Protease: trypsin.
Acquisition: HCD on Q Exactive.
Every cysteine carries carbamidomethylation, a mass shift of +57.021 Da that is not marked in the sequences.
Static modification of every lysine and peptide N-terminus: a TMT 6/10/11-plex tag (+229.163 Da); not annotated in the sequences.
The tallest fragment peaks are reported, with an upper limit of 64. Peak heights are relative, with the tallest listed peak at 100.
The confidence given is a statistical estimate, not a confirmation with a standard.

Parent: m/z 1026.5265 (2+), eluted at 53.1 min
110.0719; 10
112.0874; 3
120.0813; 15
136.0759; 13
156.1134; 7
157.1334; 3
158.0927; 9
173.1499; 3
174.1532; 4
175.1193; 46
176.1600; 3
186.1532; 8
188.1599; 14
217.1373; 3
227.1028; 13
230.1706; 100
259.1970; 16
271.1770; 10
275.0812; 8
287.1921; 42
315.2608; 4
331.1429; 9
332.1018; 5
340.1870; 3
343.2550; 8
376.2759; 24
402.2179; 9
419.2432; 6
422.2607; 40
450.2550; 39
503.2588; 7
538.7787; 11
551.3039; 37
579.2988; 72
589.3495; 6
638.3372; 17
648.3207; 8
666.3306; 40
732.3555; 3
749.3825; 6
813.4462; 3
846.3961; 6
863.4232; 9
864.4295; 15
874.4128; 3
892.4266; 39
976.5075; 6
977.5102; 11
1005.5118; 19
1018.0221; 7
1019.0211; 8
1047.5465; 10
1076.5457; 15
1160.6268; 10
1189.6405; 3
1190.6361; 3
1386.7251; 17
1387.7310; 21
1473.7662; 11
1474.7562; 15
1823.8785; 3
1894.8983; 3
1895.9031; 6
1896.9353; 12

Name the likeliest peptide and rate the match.
GYESPEIALNCGIMLR
Conf.: 0.99

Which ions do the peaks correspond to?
{"230.1706": "whole tag", "579.2988": "b(3)", "175.1193": "y(1)", "287.1921": "b(1)", "666.3306": "b(4)", "422.2607": "a(2)", "892.4266": "b(6)", "450.2550": "b(2)", "551.3039": "a(3)", "1387.7310": "y(12) M+1", "1005.5118": "b(7)", "1386.7251": "y(12)", "638.3372": "a(4)", "259.1970": "a(1)", "864.4295": "a(6)", "1076.5457": "b(8)", "136.0759": "imm. Y", "227.1028": "PE internal", "1473.7662": "y(13)", "977.5102": "a(7)", "1047.5465": "y(9)", "271.1770": "y(2)-NH3", "1160.6268": "y(10)", "331.1429": "CGI internal", "402.2179": "y(3)-NH3", "863.4232": "y(7)", "158.0927": "y(1)-NH3", "648.3207": "b(4)-H2O", "275.0812": "NC internal", "1018.0221": "prec-NH3^2+", "749.3825": "y(6)", "846.3961": "y(7)-NH3", "976.5075": "y(8)", "419.2432": "y(3)", "589.3495": "y(5)", "332.1018": "NCG internal", "732.3555": "y(6)-NH3", "340.1870": "PEI internal", "1190.6361": "b(9) M+1", "1189.6405": "b(9)", "874.4128": "b(6)-H2O", "112.0874": "imm. R-NH3"}